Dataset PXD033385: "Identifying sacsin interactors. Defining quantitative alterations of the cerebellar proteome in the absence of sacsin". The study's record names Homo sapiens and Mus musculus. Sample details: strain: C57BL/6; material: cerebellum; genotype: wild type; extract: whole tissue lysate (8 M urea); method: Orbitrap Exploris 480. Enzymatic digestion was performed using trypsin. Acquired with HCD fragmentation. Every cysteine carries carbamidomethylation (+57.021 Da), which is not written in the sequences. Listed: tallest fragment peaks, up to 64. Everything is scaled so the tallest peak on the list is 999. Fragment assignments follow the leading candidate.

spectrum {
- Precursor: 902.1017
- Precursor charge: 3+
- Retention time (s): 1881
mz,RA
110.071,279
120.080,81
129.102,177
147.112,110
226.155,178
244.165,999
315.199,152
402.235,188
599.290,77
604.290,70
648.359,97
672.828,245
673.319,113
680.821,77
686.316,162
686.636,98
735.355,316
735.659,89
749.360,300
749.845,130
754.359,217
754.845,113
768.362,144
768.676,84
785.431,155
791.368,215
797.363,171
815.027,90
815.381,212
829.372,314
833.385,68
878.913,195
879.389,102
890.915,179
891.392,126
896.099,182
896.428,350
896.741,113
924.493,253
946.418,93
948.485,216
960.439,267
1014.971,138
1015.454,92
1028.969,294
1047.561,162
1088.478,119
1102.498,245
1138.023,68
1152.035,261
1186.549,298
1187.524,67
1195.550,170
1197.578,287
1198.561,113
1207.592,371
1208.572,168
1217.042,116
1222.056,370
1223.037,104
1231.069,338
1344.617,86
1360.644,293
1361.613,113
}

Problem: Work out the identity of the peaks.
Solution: 147.112 is y1 +K, 244.165 is y2 +P, 315.199 is y3 +A, 402.235 is y4 +S, 648.359 is y6 +FV, 785.431 is y7 +H, 948.485 is y8 +Y, 1047.561 is y9 +V, 1207.592 is y10 +C, 604.290 is y10^2, 672.828 is y11^2 +H, 754.359 is y12^2 +Y, 890.915 is y15^2 +SGE, 924.493 is b8, 1197.578 is b11 +SGE, 599.290 is b11^2, 1360.644 is b12 +Y, 680.821 is b12^2, 749.360 is b13^2 +H, 829.372 is b14^2 +C, 878.913 is b15^2 +V, 960.439 is b16^2 +Y, 1028.969 is b17^2 +H, 1102.498 is b18^2 +F, 1152.035 is b19^2 +V, 1195.550 is b20^2 +S, 1231.069 is b21^2 +A, 129.102 is y1-H2O, 226.155 is y2-H2O, 1186.549 is b20-H2O^2, 1222.056 is b21-H2O^2, 896.099 is precursor-H2O^3, 896.428 is precursor-NH3^3, 110.071 is H immonium, 120.080 is F immonium

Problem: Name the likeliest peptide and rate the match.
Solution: INKPRAEDSGEYHCVYHFVSAPK (prob. 0.99)

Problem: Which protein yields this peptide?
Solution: Neuroplastin (NPTN, Q9Y639, Homo sapiens), residues 205 to 227 (shared; other genes: 1).

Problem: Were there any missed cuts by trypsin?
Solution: 1: after R5.